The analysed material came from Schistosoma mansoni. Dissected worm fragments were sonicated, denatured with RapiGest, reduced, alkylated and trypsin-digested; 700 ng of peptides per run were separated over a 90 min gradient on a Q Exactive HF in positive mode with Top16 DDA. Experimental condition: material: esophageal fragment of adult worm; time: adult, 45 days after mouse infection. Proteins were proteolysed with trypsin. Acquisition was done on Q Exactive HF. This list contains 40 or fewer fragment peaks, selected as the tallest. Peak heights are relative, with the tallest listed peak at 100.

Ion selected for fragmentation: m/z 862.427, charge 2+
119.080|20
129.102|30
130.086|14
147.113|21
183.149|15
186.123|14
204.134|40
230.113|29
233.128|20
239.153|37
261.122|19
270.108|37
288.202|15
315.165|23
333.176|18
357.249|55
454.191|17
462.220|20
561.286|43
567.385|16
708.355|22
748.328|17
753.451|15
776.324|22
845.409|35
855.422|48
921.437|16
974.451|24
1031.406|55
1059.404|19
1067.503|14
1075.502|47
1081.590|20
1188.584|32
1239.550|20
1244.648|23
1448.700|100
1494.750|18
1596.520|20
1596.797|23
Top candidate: TQSYYDNVGEPIPIK [secure, 99%]
Modified residues: none
Monoisotopic mass: 1722.8465 Da
Observed mass: 1722.839 Da
Residues the ladder does not order: T1-Q2, S3-Y4, D6-V8, G9-E10, P11-I12, P13-I14
Marked peaks:
129.102: y1-H2O
130.086: y1-NH3
147.113: y1
230.113: b2
357.249: y3
567.385: y5
753.451: y7
1081.590: y10
1244.648: y11
1494.750: y13
Looks chimeric with: FQPYLTEAQENDLR (2+), giving y2 288.202, y7 845.409, y8 974.451, y9 1075.502, y10 1188.584, y12 1448.700